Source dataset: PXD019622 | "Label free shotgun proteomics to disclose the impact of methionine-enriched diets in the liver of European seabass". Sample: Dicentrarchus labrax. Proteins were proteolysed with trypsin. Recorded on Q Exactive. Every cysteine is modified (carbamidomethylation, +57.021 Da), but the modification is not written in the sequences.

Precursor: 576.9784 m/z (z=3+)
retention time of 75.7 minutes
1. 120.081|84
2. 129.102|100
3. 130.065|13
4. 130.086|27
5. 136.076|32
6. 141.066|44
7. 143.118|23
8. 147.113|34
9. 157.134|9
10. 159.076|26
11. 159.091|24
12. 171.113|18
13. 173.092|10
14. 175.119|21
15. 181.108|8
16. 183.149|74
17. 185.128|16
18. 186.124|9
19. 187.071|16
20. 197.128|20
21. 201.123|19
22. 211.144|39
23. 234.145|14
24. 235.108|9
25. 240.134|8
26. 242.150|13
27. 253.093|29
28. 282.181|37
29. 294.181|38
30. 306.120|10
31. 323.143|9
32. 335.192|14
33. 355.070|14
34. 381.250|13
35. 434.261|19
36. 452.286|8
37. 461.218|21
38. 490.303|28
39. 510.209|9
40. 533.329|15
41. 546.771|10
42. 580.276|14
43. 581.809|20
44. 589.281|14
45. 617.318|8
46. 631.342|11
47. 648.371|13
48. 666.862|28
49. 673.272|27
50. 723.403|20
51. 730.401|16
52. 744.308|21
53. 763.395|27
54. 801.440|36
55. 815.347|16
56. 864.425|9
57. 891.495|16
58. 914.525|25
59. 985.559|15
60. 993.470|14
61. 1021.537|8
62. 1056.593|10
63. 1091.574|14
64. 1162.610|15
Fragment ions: 147.113: y1+; 294.181: y2+; 197.128: y3++; 490.303: y4+; 648.371: y6+; 763.395: y7+; 891.495: y8+; 1091.574: y10+; 1162.610: y11+; 581.809: y11++; 631.342: y12++; 666.862: y13++; 723.403: y14++; 187.071: b2+; 129.102: y1-H2O+; 130.086: y1-NH3+; 159.076: a2+; 242.150: internal-AVA; 282.181: internal-PLA; 381.250: internal-PLAV; 452.286: internal-PLAVA; 120.081: imm. F
Assignment: ADPLAVAAEKDGTPVFK
ID confidence: firm, 99%
Alternatives: none in contention
Calculated monoisotopic mass: 1727.9094 Da | Precursor error: +2.3 ppm | Matched intensity: 44% | Cleavages seen: 13 of 16 | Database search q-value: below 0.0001 | Protein match: formyltetrahydrofolate dehydrogenase (aldh1l2, A0A8P4KPP6) | Organism: Dicentrarchus labrax | Precursor neutral mass: 1727.913 Da | Residues the ladder does not order: A1-D2, A8-E9, G12-T13
Likely co-fragmented peptide: HDAWYAALALRPGCK [z=3] - 253.093: b2+; 461.218: y4+; 510.209: b4+; 617.318: y5+; 673.272: b5+; 730.401: y6+; 744.308: b6+; 801.440: y7+; 815.347: b7+; 914.525: y8+; 985.559: y9+; 1056.593: y10+